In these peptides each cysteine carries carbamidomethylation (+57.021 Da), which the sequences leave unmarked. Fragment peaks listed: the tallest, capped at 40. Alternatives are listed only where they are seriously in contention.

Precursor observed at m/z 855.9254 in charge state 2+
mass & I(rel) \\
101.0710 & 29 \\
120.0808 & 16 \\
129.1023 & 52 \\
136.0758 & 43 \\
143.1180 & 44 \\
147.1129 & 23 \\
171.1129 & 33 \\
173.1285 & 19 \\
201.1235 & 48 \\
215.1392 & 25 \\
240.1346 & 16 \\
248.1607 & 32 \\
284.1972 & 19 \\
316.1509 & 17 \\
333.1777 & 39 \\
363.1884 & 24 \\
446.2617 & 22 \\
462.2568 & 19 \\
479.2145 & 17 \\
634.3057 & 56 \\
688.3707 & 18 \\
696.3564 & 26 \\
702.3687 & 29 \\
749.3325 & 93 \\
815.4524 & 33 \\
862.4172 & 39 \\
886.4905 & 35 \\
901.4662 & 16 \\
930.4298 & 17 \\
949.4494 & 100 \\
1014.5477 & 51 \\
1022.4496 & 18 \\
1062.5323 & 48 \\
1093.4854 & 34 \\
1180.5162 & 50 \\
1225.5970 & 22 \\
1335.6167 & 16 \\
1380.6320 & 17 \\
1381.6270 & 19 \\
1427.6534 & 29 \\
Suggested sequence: GILSDYLSLN[Deamidated]GDVDTK 0.99
Precursor error: +0.2 ppm; Cleavages seen: 12 of 15; Observed mass: 1709.836 Da
Matched peaks:
129.1023  y1-H2O
136.0758  imm Y
143.1180  a2
147.1129  y1
171.1129  b2
173.1285  internal-LS-CO
201.1235  internal-LS
248.1607  y2
284.1972  b3
316.1509  internal-LSD
363.1884  y3
462.2568  y4
479.2145  internal-LSDY
634.3057  y6
749.3325  y7
862.4172  y8
949.4494  y9
1062.5323  y10
1225.5970  y11
1427.6534  y13

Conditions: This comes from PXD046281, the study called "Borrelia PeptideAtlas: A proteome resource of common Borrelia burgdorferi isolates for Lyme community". The sample analysed here came from Borreliella burgdorferi. Sample details: run type: fraction series; strain: B31-5A4; extract: total proteome, high pH reversed-phase fractionation; fraction: fraction 14.